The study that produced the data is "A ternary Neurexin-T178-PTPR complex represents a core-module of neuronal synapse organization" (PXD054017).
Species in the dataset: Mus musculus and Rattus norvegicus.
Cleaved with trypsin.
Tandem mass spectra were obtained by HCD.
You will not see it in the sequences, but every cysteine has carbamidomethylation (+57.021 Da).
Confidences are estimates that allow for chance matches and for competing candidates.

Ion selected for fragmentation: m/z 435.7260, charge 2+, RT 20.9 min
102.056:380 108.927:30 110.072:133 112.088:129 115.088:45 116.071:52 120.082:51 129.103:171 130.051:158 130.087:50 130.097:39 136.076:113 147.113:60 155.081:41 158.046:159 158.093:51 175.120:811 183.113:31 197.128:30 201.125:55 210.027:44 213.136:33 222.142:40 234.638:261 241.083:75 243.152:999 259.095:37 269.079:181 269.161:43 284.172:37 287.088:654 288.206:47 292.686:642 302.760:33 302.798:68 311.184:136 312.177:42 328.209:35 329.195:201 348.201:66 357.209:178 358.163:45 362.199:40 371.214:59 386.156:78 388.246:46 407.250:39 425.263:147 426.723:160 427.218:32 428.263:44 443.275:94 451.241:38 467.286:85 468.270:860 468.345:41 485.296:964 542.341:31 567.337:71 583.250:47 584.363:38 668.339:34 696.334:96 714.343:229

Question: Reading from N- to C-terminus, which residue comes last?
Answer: R (arginine).

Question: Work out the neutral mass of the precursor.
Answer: Neutral mass: 869.437 Da; formula: (m/z − 1.00728) × 2.

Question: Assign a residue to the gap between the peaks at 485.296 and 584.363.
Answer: For a gap of 99.067, the match is valine (V), with residue mass 99.068.

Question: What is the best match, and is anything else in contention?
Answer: [Formyl]-EEVPGRR
Confidence: high, 90%

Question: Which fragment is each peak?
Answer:
102.06: Imm-E
112.09: Imm-R-NH3
130.05: a1
155.08: internal-PG
158.05: b1
158.09: y1-NH3
175.12: y1
197.13: internal-VP
234.64: y4-NH3 2+
243.15: y4 2+
259.10: a2
269.08: b2-H2O
284.17: y5-NH3 2+
287.09: b2
292.69: y5 2+
311.18: internal-PGR
348.20: y6-H2O 2+
357.21: y6 2+
358.16: a3
371.21: y3-NH3
386.16: b3
388.25: y3
426.72: precursor-H2O 2+
427.22: precursor-NH3 2+
467.29: y4-H2O
468.27: y4-NH3
485.30: y4
567.34: y5-NH3
584.36: y5
668.34: a6
696.33: b6